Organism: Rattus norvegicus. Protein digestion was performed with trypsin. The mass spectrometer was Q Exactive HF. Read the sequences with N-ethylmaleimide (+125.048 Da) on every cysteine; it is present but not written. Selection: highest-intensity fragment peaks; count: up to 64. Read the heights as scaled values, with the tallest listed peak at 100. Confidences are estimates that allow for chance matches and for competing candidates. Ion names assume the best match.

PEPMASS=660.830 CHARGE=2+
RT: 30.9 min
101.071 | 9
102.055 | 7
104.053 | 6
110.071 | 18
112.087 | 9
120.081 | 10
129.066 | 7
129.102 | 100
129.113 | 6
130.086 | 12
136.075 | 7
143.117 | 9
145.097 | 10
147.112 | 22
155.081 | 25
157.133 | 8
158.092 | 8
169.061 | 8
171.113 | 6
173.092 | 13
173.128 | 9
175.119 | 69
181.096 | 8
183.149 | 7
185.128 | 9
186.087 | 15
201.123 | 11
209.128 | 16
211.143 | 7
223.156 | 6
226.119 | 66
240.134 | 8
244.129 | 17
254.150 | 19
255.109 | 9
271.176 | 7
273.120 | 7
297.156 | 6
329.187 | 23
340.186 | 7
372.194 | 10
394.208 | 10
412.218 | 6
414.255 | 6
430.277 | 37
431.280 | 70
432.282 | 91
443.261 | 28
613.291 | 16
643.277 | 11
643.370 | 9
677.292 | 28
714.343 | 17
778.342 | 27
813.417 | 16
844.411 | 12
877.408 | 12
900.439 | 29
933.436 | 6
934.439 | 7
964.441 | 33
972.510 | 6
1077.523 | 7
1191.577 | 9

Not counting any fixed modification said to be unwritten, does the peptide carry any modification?
Reportable modification: yes; oxidation on M10.

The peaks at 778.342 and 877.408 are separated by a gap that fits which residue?
The step is 99.066; valine (V) has residue mass 99.068 and matches it.

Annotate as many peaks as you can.
imm. E = 102.055; imm. M = 104.053; imm. R-NH3 = 112.087; imm. R = 129.113; a2 = 145.097; b2-H2O = 155.081; y1-NH3 = 158.092; b2 = 173.092; y1 = 175.119; b3-H2O = 226.119; b3 = 244.129; y5-CH4SO = 613.291; y5 = 677.292; y6-CH4SO = 714.343; y6 = 778.342; y7 = 877.408; y8-CH4SO = 900.439; y8 = 964.441; y9 = 1077.523

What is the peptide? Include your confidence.
ATALSVTPEM(ox)ER
Estimated probability: 99%
Next best: none in contention

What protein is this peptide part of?
Nebulette (Nebl, D4A164), residues 725 to 736.

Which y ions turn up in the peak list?
y1, y5, y6, y7, y8 and y9.

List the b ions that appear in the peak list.
b2 and b3.

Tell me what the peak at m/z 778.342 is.
That's y6 at m/z 778.342, in other words the last 6 residues (TPEMER), charge 1+.